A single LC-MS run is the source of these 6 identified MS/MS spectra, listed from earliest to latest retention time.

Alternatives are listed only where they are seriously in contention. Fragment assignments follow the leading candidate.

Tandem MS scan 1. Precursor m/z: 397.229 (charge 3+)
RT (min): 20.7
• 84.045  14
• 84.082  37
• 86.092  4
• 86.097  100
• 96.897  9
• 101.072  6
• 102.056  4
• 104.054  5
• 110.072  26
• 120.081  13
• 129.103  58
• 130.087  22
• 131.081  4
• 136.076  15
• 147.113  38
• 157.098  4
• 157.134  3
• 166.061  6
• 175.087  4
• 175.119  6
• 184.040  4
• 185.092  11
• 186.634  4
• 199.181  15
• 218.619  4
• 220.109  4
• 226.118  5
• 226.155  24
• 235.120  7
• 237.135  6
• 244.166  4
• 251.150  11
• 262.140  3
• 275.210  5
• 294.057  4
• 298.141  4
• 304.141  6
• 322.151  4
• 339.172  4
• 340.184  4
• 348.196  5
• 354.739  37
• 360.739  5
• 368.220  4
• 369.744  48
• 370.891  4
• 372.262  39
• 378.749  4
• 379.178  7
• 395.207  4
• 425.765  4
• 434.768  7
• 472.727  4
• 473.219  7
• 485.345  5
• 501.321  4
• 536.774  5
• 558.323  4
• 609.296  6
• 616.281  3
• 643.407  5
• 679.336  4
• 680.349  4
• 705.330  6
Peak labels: y1 +K = 147.113, y2 +K = 275.210, y3 +P = 372.262, y3(2+) = 186.634, y4 +L = 485.345, y6 +SA = 643.407, y8(2+) +PQ = 434.768, y10(3+) +PH = 368.220, b2 +SP = 185.092, b3 +H = 322.151, b7 = 705.330, y1-H2O = 129.103, y1-NH3 = 130.087, y8-H2O(2+) = 425.765, b3-H2O = 304.141, b6-H2O = 616.281, a2 = 157.098, imm Q-NH3 = 84.045, imm K-NH3 = 84.082, imm L/I = 86.097, imm Q = 101.072, imm H = 110.072
Likeliest peptide: SPHPQSALPKK (very strong)
Calculated monoisotopic mass: 1188.6615 Da
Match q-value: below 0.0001

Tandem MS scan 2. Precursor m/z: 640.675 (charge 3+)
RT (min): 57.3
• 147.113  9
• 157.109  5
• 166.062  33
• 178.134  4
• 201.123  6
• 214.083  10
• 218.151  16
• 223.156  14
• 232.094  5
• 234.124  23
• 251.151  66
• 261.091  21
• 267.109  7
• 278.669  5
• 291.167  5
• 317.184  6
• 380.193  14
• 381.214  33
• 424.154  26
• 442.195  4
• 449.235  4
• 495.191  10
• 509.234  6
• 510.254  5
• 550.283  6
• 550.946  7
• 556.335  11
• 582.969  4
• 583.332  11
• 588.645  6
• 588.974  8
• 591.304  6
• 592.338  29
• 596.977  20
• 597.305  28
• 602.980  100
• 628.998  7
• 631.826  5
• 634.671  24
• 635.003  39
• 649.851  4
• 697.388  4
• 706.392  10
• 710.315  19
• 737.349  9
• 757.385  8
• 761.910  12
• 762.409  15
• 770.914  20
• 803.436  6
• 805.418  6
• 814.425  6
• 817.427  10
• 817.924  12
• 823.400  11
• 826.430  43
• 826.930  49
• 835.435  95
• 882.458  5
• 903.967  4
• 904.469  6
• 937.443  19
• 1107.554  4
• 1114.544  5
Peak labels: y4 = 556.335, y4(2+) = 278.669, y10(2+) = 592.338, y11(2+) +D = 649.851, y12(2+) +L = 706.392, y13(2+) +E = 770.914, y14(2+) +E = 835.435, y15(2+) +H = 903.967, y15(3+) = 602.980, b2 +IH = 251.151, b3 +E = 380.193, b4 +E = 509.234, b6 +LD = 737.349, y1-H2O = 157.109, y10-H2O(2+) = 583.332, y12-H2O(2+) = 697.388, y13-H2O(2+) = 761.910, y14-H2O(2+) = 826.430, y14-NH3(2+) = 826.930, a2 = 223.156, precursor-H2O(3+) = 634.671, precursor-NH3(3+) = 635.003, internal TV = 201.123, internal HE = 267.109, y13-H2O(2+)+i = 762.409, y15(2+)+i = 904.469
Likeliest peptide: IHEELDTVVGRDRQPR (strong)
Calculated monoisotopic mass: 1918.9973 Da
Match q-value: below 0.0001

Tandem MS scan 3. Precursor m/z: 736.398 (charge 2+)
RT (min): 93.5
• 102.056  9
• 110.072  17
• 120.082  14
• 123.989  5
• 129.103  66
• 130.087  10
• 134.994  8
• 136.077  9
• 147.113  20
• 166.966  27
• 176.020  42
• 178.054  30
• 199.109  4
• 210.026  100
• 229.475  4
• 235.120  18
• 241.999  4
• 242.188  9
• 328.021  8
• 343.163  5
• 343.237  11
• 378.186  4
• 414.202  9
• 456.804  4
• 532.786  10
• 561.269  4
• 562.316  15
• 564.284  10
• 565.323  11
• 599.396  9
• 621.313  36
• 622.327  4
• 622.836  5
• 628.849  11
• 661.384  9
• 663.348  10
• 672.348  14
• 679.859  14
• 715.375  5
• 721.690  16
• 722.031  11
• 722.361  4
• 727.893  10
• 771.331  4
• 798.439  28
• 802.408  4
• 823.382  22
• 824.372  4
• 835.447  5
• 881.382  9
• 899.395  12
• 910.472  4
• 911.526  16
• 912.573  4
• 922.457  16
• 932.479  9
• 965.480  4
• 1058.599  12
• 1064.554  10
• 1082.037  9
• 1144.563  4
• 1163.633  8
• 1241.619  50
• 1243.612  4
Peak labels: y1 +K = 147.113, y4 +MQR = 562.316, y5 +V = 661.384, y6 +H = 798.439, y7 +L = 911.526, y8 +F = 1058.599, y9(2+) +A = 565.323, y10(2+) +D = 622.836, y11(2+) +N = 679.859, b3 +IND = 343.163, b4 +A = 414.202, b5 +F = 561.269, b8 +LHV = 910.472, b11(2+) +MQR = 663.348, y1-H2O = 129.103, y1-NH3 = 130.087, precursor-NH3(2+) = 727.893, imm H = 110.072, imm F = 120.082
Likeliest peptide: INDAFLHVMQRK (very strong)
Calculated monoisotopic mass: 1470.7766 Da
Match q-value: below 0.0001

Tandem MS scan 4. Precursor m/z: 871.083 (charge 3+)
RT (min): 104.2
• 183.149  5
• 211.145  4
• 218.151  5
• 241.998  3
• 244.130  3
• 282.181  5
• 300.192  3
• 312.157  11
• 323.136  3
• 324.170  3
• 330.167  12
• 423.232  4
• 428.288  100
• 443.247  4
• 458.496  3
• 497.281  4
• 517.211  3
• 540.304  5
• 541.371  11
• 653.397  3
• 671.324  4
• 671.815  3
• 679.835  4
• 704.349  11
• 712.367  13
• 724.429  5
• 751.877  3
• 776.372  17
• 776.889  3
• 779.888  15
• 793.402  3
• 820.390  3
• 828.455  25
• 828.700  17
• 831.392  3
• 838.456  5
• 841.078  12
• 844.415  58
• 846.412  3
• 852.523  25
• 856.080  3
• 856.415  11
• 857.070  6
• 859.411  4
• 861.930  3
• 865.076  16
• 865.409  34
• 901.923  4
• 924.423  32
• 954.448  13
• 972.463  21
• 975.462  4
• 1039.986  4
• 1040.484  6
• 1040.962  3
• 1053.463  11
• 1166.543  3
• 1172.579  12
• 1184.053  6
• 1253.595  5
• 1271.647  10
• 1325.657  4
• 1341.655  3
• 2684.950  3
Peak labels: y6 = 704.349, y8 +RD = 975.462, y12(2+) = 679.835, y14(2+) +LS = 779.888, y15(2+) +E = 844.415, y16(2+) +D = 901.923, y18(2+) +EF = 1039.986, b8 = 924.423, b9 +E = 1053.463, b10 +L = 1166.543, b11 +S = 1253.595, b17(2+) = 954.448, y12-NH3 = 1341.655, y12-NH3(2+) = 671.324, precursor-H2O(3+) = 865.076, precursor-NH3(3+) = 865.409, internal ELS-H2O = 312.157, internal ELS = 330.167, y18(2+)+i = 1040.484
Likeliest peptide: AFTGREFDELSPSAQRDAC[Carbamidomethyl]LNAR (strong)
Calculated monoisotopic mass: 2610.2245 Da
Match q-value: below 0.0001

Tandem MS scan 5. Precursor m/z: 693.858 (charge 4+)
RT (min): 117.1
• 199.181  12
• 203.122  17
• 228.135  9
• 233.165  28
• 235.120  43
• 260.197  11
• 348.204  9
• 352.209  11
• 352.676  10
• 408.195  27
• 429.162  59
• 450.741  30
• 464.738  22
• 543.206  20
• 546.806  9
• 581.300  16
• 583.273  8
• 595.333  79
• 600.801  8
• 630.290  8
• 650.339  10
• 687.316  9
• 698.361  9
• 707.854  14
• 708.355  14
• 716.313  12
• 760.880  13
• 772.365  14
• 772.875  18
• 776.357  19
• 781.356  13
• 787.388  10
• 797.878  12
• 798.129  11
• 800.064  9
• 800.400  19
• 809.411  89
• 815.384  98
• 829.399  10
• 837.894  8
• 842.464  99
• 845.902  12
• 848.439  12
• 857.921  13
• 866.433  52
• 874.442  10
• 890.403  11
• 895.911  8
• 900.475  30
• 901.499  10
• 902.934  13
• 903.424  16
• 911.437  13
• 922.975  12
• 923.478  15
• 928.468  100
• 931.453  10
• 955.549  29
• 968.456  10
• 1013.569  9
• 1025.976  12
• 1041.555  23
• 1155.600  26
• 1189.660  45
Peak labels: y2 +LK = 260.197, y7 = 842.464, y8 +L = 955.549, y9(2+) +H = 546.806, y10 +P = 1189.660, y10(2+) = 595.333, y13(2+) +SED = 760.880, y14(2+) +P = 809.411, y15(2+) +N = 866.433, y16(2+) +I = 922.975, b7 = 815.384, b7(2+) = 408.195, b8 +I = 928.468, b8(2+) = 464.738, b9 +I = 1041.555, b10 +N = 1155.600, y14-H2O(2+) = 800.400, y15-NH3(2+) = 857.921, b8-NH3 = 911.437, a2 = 203.122, a7 = 787.388, a8 = 900.475, internal IN = 228.135, internal PH = 235.120, internal PHL = 348.204, internal PSED = 429.162, internal PQEEV = 583.273, y16(2+)+i = 923.478
Likeliest peptide: VMDRQGQIINPSEDPHLPQEEVLK (strong)
Calculated monoisotopic mass: 2771.3912 Da
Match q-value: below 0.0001

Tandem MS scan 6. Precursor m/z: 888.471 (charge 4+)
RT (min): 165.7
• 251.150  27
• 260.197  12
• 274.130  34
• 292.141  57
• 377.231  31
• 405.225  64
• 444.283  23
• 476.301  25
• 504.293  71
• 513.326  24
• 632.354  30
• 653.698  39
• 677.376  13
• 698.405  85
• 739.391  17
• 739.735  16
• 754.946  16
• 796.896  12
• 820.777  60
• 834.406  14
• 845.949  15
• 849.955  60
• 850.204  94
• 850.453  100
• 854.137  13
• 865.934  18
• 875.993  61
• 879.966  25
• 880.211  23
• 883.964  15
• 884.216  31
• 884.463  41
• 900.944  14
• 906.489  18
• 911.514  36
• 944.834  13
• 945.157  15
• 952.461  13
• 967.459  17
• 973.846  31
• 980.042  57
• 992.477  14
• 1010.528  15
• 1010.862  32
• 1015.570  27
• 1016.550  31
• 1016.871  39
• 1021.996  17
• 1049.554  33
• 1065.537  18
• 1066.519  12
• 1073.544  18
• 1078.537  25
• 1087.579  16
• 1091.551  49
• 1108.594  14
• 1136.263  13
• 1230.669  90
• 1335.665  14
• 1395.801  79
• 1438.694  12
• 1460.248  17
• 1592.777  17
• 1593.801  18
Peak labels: y2 +LK = 260.197, y4 +PS = 444.283, y9(2+) = 513.326, y13 = 1395.801, y13(2+) = 698.405, y14(2+) +I = 754.946, y17(2+) +GNA = 875.993, y18(2+) +A = 911.514, y19(2+) +H = 980.042, y19(3+) = 653.698, y20(2+) +A = 1015.570, y20(3+) = 677.376, y21(2+) +W = 1108.594, y23(2+) +PF = 1230.669, y23(3+) = 820.777, y26(3+) +GTV = 906.489, y27(3+) +D = 944.834, y28(2+) +S = 1460.248, y28(3+) = 973.846, y30(3+) +VQ = 1049.554, y32(4+) +HL = 849.955, b3 +GPH = 292.141, b4 +L = 405.225, b5 +V = 504.293, b6 +Q = 632.354, b8 +SD = 834.406, b10 +GT = 992.477, b11 +V = 1091.551, b13 +PF = 1335.665, b15 +WA = 1592.777, b15(2+) = 796.896, b17(2+) +HA = 900.944, b20(2+) +GNA = 1021.996, b21(2+) +I = 1078.537, b3-H2O = 274.130, b11-H2O = 1073.544, b31-H2O(2+) = 1593.801, a4 = 377.231, a5 = 476.301, precursor-H2O(4+) = 883.964, precursor-NH3(4+) = 884.216, internal HL = 251.150, y32(4+)+i = 850.204, y32(4+)+2i = 850.453, precursor-NH3(4+)+i = 884.463
Likeliest peptide: GPHLVQSDGTVPFWAHAGNAIPSADQIRIAPSLK (very strong)
Calculated monoisotopic mass: 3549.8481 Da
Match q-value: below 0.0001

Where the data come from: The biological source of the sample is Mus musculus. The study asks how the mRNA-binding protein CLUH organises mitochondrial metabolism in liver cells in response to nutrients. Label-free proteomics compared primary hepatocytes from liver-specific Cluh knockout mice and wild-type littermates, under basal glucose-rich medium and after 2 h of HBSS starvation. Conditions of this sample: material: primary hepatocytes; genotype: liver-specific Cluh knockout. Digestion was done with trypsin. Recorded with HCD fragmentation (instrument: Q Exactive).